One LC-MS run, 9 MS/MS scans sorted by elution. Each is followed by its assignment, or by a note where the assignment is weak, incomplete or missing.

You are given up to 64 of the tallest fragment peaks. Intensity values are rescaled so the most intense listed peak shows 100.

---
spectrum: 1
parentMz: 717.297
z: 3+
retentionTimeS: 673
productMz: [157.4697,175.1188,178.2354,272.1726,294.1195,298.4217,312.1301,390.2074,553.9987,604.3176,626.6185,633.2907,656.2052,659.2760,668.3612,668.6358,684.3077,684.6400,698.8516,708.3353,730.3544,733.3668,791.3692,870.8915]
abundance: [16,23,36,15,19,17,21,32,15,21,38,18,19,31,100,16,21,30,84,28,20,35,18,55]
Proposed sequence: SSHC(cam)DS(ph)PPRSQTPQDTNR
Probability: 0.90
Cleavages seen: 7 of 17
Labelled peaks: {"y1": 175.1188, "y3": 390.2074, "y5": 633.2907, "y6": 730.3544, "y12^2": 698.8516, "y16^3": 659.2760, "b3": 312.1301, "y13-H3PO4^2": 733.3668, "y15-H3PO4^2": 870.8915, "b3-H2O": 294.1195, "b6-H3PO4": 656.2052, "precursor-H3PO4^3": 684.6400}

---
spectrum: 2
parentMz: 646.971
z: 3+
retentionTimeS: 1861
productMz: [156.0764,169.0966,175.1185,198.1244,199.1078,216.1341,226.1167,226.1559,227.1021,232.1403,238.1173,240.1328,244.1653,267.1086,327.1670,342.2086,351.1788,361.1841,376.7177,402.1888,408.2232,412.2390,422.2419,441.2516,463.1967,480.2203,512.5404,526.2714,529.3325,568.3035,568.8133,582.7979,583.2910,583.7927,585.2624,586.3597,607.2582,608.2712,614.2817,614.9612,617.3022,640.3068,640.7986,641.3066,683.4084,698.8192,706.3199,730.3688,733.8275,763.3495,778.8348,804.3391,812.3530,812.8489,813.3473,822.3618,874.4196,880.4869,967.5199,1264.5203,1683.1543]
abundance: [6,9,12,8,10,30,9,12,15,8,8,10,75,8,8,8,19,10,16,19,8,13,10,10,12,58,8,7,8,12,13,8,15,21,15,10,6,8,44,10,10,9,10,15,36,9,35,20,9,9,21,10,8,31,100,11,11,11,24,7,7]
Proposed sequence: VNHEPEPASGAS(ph)PGATIPK
Probability: 0.99
Cleavages seen: 9 of 18
Labelled peaks: {"y2": 244.1653, "y5": 529.3325, "y6": 586.3597, "y7": 683.4084, "y7^2": 342.2086, "y13^2": 617.3022, "b3": 351.1788, "b4": 480.2203, "b6": 706.3199, "b7^2": 402.1888, "b8": 874.4196, "y2-H2O": 226.1559, "y8-H3PO4^2": 376.7177, "y9-H3PO4^2": 412.2390, "y10-H3PO4": 880.4869, "y11-H3PO4": 967.5199, "y13-H3PO4^2": 568.3035, "b4-NH3": 463.1967, "precursor-NH3^3": 641.3066, "int PGAT": 327.1670}

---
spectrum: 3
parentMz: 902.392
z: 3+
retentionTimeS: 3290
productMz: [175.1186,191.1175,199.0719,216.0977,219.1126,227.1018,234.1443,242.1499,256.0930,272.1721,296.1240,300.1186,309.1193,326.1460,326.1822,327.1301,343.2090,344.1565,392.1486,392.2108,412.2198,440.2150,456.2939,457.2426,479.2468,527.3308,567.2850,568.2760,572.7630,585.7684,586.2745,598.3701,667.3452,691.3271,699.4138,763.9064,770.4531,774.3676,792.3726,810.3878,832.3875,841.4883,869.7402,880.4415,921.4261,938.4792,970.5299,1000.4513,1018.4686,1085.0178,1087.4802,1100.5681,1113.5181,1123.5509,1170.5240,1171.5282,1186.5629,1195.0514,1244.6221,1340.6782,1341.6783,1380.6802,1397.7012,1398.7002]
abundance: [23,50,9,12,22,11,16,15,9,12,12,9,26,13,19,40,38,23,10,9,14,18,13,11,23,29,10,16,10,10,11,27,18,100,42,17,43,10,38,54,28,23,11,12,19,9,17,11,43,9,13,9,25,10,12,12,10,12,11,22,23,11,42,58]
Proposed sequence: QSQIQVFEDGADTTS(ph)PETPDSSASK
Probability: 0.85
Cleavages seen: 10 of 24
Labelled peaks: {"y2": 234.1443, "y4": 392.2108, "y5": 479.2468, "y7": 691.3271, "y8": 792.3726, "y9": 921.4261, "y10": 1018.4686, "b2": 216.0977, "b3": 344.1565, "b4": 457.2426, "y8-H2O": 774.3676, "y10-H2O": 1000.4513, "y11-H3PO4": 1087.4802, "b2-NH3": 199.0719, "b3-H2O": 326.1460, "b3-NH3": 327.1301, "b4-NH3": 440.2150, "b5-H2O": 567.2850, "b5-NH3": 568.2760, "b6-NH3": 667.3452, "int PDS": 300.1186}

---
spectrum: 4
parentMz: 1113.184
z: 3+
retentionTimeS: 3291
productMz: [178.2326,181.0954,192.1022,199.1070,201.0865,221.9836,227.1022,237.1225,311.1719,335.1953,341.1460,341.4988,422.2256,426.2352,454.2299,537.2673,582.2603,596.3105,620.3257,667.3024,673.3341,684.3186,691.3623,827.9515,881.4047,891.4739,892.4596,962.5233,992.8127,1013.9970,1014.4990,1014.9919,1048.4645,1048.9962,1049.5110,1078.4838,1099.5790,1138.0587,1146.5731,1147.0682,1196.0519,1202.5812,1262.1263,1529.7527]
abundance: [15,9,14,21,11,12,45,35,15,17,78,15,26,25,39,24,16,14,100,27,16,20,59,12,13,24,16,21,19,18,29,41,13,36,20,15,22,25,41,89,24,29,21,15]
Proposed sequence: YTPENLTEPVS(ph)PSASHYGVEHATVAPTSSTK
Probability: 0.85
Cleavages seen: 8 of 30
Labelled peaks: {"y3": 335.1953, "y4": 422.2256, "y6": 620.3257, "y7": 691.3623, "y9": 891.4739, "y10": 962.5233, "y11": 1099.5790, "y20^2": 1013.9970, "y15-H2O": 1529.7527, "y23-H3PO4^2": 1146.5731, "a2": 237.1225, "int PEN": 341.1460, "int PENL": 454.2299, "int PENLTE": 684.3186, "y20^2 13C": 1014.4990, "y20^2 13C2": 1014.9919, "y23-H3PO4^2 13C": 1147.0682}

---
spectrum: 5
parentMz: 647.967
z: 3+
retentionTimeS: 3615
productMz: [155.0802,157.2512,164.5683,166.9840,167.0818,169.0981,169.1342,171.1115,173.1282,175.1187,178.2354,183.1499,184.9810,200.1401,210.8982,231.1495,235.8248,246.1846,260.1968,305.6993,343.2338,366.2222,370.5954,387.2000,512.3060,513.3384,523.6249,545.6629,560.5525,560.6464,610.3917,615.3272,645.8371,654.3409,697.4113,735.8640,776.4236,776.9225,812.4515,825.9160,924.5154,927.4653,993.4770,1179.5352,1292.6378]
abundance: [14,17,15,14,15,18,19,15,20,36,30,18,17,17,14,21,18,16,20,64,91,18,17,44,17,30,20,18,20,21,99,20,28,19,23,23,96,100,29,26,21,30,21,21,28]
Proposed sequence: AKFS(ph)IGSDEDDSPGLPVK
Probability: 0.55
Other candidates: AKFSIGS(ph)DEDDSPGLPVK (prob. 0.35)
These differ only in where the modification sits.
Labelled peaks (top candidate): {"y3": 343.2338, "y5": 513.3384, "y6": 610.3917, "y6^2": 305.6993, "y8": 812.4515, "b2": 200.1401}

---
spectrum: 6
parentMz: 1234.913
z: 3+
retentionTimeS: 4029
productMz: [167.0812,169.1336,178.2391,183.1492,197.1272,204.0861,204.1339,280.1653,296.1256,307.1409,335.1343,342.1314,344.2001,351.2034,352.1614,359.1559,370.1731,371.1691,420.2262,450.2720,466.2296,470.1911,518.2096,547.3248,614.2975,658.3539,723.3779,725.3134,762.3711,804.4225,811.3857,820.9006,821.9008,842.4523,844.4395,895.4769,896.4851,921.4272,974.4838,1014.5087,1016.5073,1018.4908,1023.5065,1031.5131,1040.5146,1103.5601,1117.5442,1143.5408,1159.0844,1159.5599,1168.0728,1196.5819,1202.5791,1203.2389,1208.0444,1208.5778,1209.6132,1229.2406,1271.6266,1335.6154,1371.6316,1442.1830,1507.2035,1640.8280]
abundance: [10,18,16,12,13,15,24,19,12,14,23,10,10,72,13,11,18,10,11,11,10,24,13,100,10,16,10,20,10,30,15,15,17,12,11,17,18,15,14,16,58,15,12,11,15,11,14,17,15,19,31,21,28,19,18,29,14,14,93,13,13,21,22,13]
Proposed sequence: EGS(ph)PLKEESLAREDSPLGSPGSQPGTPDEQPVFGK
Probability: 0.75
Other candidates: EGSPLKEES(ph)LAREDSPLGSPGSQPGTPDEQPVFGK (prob. 0.10)
These differ only in where the modification sits.
Labelled peaks (top candidate): {"y2": 204.1339, "y3": 351.2034, "y4": 450.2720, "y5": 547.3248, "y7": 804.4225, "y9": 1016.5073, "y10": 1117.5442, "y12": 1271.6266, "y16^2": 820.9006, "y6-NH3": 658.3539, "b5-H3PO4": 466.2296, "b14-H3PO4^2": 762.3711, "b20-H3PO4^2": 1031.5131, "b23-NH3^2": 1208.0444, "precursor-NH3^3": 1229.2406, "int PV-CO": 169.1336, "int PV": 197.1272, "int PDE": 342.1314, "int PVF": 344.2001, "int PGSQ": 370.1731, "int PDEQ": 470.1911}

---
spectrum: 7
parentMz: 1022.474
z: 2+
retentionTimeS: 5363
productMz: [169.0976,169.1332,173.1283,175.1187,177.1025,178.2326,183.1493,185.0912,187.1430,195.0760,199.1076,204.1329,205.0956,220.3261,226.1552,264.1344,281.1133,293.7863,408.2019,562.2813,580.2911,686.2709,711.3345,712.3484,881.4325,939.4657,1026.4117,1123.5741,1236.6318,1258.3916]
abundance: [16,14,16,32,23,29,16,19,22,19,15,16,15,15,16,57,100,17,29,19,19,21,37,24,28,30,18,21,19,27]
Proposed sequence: SPPSGS(ph)QSLLEGIMTASSSK
Probability: 0.35
Other candidates: SPPS(ph)GSQSLLEGIMTASSSK (prob. 0.25); SPPSGSQS(ph)LLEGIMTASSSK (prob. 0.20); S(ph)PPSGSQSLLEGIMTASSSK (prob. 0.10)
These differ only in where the modification sits.
Labelled peaks (top candidate): {"y4": 408.2019, "y6": 580.2911, "y7": 711.3345, "y9": 881.4325, "y11": 1123.5741, "y11^2": 562.2813, "y12": 1236.6318, "b2": 185.0912, "b3-H2O": 264.1344}

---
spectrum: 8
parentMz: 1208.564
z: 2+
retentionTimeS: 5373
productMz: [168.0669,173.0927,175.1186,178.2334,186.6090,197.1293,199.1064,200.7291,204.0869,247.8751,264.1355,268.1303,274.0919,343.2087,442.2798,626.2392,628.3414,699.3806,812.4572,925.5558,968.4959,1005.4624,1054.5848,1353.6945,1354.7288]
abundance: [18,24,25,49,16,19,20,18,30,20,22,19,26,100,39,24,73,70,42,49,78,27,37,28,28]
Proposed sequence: TALPTS(ph)GSS(ph)TGELELLAGEVPAR
Probability: 0.15
Other candidates: TALPTSGS(ph)S(ph)TGELELLAGEVPAR (prob. 0.15); TALPT(ph)SGSS(ph)TGELELLAGEVPAR (prob. 0.10); TALPTSGSS(ph)T(ph)GELELLAGEVPAR (prob. 0.10)
These differ only in where the modification sits.
Labelled peaks (top candidate): {"y1": 175.1186, "y3": 343.2087, "y4": 442.2798, "y6": 628.3414, "y7": 699.3806, "y8": 812.4572, "y9": 925.5558, "y10": 1054.5848, "b2": 173.0927, "int VP": 197.1293, "int PT": 199.1064}

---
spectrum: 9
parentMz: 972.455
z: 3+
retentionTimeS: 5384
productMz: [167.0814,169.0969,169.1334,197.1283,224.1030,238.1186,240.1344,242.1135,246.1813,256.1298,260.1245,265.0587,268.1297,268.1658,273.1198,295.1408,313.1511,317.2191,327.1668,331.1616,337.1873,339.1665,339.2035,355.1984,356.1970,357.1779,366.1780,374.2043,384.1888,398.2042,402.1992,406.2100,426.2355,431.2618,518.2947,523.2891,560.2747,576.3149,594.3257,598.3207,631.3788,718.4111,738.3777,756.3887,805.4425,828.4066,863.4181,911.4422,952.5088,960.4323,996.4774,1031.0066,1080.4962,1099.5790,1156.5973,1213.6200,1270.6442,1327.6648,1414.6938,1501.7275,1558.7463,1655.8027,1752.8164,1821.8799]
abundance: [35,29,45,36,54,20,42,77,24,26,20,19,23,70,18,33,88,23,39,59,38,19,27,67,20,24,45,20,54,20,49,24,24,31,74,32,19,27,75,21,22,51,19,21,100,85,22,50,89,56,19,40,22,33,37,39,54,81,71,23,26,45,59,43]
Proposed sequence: LQC(cam)TQGKDYSDALDILIES(ph)SKEHGK
Probability: 0.25
Other candidates: LQC(cam)TQGKDYSDALDILIESS(ph)KEHGK (prob. 0.15); LQC(cam)TQGKDY(ph)SDALDILIESSKEHGK (prob. 0.10)
These differ only in where the modification sits.
Labelled peaks (top candidate): {"y5": 598.3207, "b16": 1821.8799, "b16^2": 911.4422}

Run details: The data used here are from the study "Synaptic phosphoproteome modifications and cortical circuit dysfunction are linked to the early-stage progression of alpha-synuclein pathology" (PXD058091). Taxonomy: Mus musculus. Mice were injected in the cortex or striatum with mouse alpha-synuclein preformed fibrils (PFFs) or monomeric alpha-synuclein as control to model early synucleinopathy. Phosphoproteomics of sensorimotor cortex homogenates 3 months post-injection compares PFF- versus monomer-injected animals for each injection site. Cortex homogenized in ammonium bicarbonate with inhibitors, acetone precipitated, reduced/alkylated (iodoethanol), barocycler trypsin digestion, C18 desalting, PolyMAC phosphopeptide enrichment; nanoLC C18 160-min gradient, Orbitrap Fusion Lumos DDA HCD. Conditions of this sample: strain: C57; material: sensorimotor cortex homogenate; treatment: alpha-synuclein preformed fibrils; time: 3 months post-injection; extract: phosphopeptide enrichment (PolyMAC). Digestion protease: trypsin. Recorded with HCD fragmentation (instrument: Orbitrap Fusion Lumos).